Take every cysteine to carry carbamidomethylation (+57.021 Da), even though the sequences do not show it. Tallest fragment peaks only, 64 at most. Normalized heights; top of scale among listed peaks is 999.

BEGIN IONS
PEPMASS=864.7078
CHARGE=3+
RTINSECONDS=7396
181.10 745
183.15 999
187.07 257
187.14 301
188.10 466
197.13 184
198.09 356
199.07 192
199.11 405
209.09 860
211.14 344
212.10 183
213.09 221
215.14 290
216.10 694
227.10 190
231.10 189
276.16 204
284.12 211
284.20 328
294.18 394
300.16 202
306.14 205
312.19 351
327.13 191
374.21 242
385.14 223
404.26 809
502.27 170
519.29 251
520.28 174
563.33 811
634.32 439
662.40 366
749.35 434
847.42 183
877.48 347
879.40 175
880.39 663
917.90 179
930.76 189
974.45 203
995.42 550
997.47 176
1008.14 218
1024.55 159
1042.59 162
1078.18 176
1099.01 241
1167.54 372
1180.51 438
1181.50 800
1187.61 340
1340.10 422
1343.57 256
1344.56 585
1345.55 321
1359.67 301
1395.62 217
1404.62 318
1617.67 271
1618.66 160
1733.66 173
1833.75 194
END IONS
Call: NTEGLLMTDSWYWDMN[Deamidated]DDTRK (confident)
Share of listed intensity explained: 38%
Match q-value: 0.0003
Measured neutral mass: 2591.102 Da
Interpreted peaks:
mz,ion
404.26,y3
519.29,y4
634.32,y5
749.35,y6
880.39,y7
995.42,y8
1181.50,y9
1344.56,y10
1617.67,y12
1833.75,y14
216.10,b2
502.27,y4-NH3
1180.51,y19-NH3++
198.09,b2-H2O
199.07,b2-NH3
327.13,b3-H2O
385.14,b4-NH3
188.10,a2
284.20,int(GLL)
300.16,int(EGL)

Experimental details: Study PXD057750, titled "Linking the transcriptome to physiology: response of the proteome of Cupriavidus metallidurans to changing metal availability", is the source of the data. Material from Cupriavidus metallidurans CH34 was analysed. Peptides were produced with trypsin as the protease. Fragmentation: HCD; instrument: Orbitrap Exploris 480.